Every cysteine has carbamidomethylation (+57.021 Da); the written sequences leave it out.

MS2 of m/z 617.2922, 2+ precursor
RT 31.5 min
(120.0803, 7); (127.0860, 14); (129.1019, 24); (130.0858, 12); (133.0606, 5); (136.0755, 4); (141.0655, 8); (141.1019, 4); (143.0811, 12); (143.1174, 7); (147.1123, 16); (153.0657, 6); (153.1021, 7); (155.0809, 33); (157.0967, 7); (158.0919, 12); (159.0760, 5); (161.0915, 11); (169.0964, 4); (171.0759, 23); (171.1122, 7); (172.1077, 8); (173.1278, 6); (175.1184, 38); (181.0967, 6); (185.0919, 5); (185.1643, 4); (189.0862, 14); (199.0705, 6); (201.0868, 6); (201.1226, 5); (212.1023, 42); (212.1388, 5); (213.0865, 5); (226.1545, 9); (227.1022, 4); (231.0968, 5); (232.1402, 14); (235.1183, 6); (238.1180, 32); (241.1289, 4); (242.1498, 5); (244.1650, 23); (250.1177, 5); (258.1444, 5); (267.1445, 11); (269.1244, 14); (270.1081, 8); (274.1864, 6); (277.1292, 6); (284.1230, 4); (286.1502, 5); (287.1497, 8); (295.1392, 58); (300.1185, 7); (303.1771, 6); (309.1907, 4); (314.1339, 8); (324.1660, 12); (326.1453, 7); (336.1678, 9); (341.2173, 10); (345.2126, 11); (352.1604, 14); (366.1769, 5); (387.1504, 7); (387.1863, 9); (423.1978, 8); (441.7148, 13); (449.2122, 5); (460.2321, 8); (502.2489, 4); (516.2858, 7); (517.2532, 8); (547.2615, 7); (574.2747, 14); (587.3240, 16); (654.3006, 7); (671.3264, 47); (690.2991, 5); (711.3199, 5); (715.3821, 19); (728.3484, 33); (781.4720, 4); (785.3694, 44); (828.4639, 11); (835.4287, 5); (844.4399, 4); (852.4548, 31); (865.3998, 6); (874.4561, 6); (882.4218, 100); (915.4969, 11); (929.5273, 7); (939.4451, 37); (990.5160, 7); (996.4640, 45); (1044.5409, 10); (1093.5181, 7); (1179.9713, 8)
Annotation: 175.12 y1 +R, 232.14 y2 +G, 460.23 y4 +PM, 517.25 y5 +G, 574.27 y6 +G, 671.33 y7 +P, 336.17 y7++, 728.35 y8 +G, 785.37 y9 +G, 882.42 y10 +P, 441.71 y10++, 939.45 y11 +G, 996.46 y12 +G, 1093.52 y13 +P, 547.26 y13++, 141.07 b2 +(+26)-GG, 238.12 b3 +P, 295.14 b4 +G, 352.16 b5 +G, 449.21 b6 +P, 158.09 y1-NH3, 654.30 y7-NH3, 711.32 y8-NH3, 865.40 y10-NH3, 277.13 b4-H2O, 267.14 a4, 324.17 a5, 127.09 internal GP-CO, 155.08 internal GP, 212.10 internal GPG, 269.12 internal GPGG, 366.18 internal PGGPG, 423.20 internal PGGPGG
Call: (+26)-GGPGGPGGPGGPMGR 0.90
Mods: an acetaldehyde adduct on the N-terminus | Monoisotopic mass: 1232.5720 Da | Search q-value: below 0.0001 | Species: Homo sapiens | Order not shown by the fragments: G1-G2, P12-M13

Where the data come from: The sample material stems from Homo sapiens. The study characterises S656, a molecular glue degrader that drives CRL4-dependent degradation of cyclin K, found in a phenotypic screen of primary acute myeloid leukemia specimens. Whole-proteome mass spectrometry compared OCI-AML5 cells treated for 5 hours with 8 µM S656 or DMSO vehicle in biological triplicate. Experimental condition: strain: OCI-AML5; material: cells. Protease: trypsin. Acquisition: HCD on Q Exactive HF.